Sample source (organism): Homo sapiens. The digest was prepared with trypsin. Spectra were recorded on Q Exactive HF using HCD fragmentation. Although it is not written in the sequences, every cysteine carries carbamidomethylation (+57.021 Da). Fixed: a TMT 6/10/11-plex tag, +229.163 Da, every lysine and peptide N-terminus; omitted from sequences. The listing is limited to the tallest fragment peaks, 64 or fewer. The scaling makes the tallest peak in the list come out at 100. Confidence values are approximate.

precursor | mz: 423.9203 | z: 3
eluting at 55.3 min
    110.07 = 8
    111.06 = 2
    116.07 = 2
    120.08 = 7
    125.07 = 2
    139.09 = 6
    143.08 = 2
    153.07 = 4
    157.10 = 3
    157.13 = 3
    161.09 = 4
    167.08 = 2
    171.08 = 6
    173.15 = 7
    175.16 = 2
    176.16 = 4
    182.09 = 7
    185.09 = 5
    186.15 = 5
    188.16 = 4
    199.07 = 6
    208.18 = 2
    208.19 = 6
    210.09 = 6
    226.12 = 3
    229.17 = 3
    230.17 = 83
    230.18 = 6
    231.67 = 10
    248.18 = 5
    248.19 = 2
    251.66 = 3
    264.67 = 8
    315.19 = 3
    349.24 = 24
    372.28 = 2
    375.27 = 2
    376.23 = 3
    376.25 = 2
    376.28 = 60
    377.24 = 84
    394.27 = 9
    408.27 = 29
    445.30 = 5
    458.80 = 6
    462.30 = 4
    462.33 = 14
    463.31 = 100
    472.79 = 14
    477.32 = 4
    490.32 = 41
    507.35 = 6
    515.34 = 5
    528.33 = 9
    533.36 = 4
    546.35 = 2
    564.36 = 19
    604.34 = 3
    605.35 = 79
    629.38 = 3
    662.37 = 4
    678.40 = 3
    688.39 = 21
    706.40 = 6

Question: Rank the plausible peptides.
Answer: {"FIDTTSK": "firm"}

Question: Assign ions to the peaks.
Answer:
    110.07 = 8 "?"
    111.06 = 2 "?"
    116.07 = 2 "?"
    120.08 = 7 "F immonium"
    125.07 = 2 "?"
    139.09 = 6 "?"
    143.08 = 2 "?"
    153.07 = 4 "?"
    157.10 = 3 "?"
    157.13 = 3 "?"
    161.09 = 4 "?"
    167.08 = 2 "?"
    171.08 = 6 "?"
    173.15 = 7 "?"
    175.16 = 2 "?"
    176.16 = 4 "?"
    182.09 = 7 "?"
    185.09 = 5 "?"
    186.15 = 5 "?"
    188.16 = 4 "?"
    199.07 = 6 "?"
    208.18 = 2 "?"
    208.19 = 6 "?"
    210.09 = 6 "?"
    226.12 = 3 "?"
    229.17 = 3 "?"
    230.17 = 83 "tag ion"
    230.18 = 6 "?"
    231.67 = 10 "?"
    248.18 = 5 "?"
    248.19 = 2 "?"
    251.66 = 3 "?"
    264.67 = 8 "?"
    315.19 = 3 "?"
    349.24 = 24 "a1"
    372.28 = 2 "?"
    375.27 = 2 "?"
    376.23 = 3 "?"
    376.25 = 2 "?"
    376.28 = 60 "y1"
    377.24 = 84 "b1"
    394.27 = 9 "?"
    408.27 = 29 "?"
    445.30 = 5 "y2-H2O"
    458.80 = 6 "?"
    462.30 = 4 "?"
    462.33 = 14 "a2"
    463.31 = 100 "y2"
    472.79 = 14 "?"
    477.32 = 4 "?"
    490.32 = 41 "b2"
    507.35 = 6 "?"
    515.34 = 5 "?"
    528.33 = 9 "?"
    533.36 = 4 "?"
    546.35 = 2 "y3-H2O"
    564.36 = 19 "y3"
    604.34 = 3 "?"
    605.35 = 79 "b3"
    629.38 = 3 "?"
    662.37 = 4 "?"
    678.40 = 3 "a4"
    688.39 = 21 "b4-H2O"
    706.40 = 6 "b4"

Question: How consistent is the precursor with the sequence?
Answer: The mass error is +0.7 ppm, as the calculated m/z is 423.9200.

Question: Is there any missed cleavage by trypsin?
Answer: Missed cleavages: none.

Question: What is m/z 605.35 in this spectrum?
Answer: Ion b3 is the peak at m/z 605.35: the first 3 residues (FID), charge 1+.